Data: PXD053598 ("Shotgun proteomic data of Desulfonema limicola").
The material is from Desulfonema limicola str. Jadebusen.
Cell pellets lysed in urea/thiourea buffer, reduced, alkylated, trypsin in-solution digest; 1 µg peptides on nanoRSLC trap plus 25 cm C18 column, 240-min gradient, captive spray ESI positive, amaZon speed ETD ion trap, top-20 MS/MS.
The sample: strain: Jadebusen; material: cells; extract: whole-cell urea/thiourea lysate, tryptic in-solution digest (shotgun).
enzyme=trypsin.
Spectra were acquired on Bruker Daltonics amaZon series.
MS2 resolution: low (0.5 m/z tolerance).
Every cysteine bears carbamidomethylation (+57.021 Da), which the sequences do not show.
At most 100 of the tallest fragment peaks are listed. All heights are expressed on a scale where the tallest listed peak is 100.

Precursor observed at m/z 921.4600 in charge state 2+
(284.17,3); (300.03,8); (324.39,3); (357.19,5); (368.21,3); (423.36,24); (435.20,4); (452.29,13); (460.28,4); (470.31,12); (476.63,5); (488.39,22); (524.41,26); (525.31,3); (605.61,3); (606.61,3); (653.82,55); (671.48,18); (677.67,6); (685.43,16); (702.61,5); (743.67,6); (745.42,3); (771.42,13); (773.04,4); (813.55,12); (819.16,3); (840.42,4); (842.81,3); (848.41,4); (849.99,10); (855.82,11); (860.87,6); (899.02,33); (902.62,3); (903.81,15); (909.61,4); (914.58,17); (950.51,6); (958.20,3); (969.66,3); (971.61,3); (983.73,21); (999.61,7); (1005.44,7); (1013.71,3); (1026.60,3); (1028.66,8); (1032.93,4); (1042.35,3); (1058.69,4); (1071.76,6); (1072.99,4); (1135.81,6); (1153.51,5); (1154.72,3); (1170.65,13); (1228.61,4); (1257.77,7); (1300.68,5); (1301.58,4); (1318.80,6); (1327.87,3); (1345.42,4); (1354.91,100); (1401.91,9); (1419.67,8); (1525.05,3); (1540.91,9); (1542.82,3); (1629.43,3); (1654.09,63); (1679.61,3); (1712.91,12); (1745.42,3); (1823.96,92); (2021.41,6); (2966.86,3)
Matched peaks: b3-H2O = 284.17, y3 = 423.36, a5 = 460.28, b5-H2O = 470.31, b5 = 488.39, y4 = 524.41, y4 isotope = 525.31, y5 = 671.48, b7 = 771.42, b8-H2O = 840.42, y7 = 855.82, b9-H2O = 969.66, b10 = 1058.69, y9 = 1071.76, y10 = 1257.77, b12-H2O = 1300.68, b12-H2O isotope = 1301.58, b12 = 1318.80, y11 = 1354.91, b13-H2O = 1401.91, b13 = 1419.67, y13 = 1540.91, y14 = 1654.09
Candidates, best first:
- STIGEPWSEALFTYLK: 0.99
Molecular formula: C87H128N18O26
Error: -10.5 ppm
Cleavages seen: 10 of 15
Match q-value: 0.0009
Protein: Terpenoid cyclase domain-containing protein (dnl_46020, A0A975GID3)
Measured neutral mass: 1840.905 Da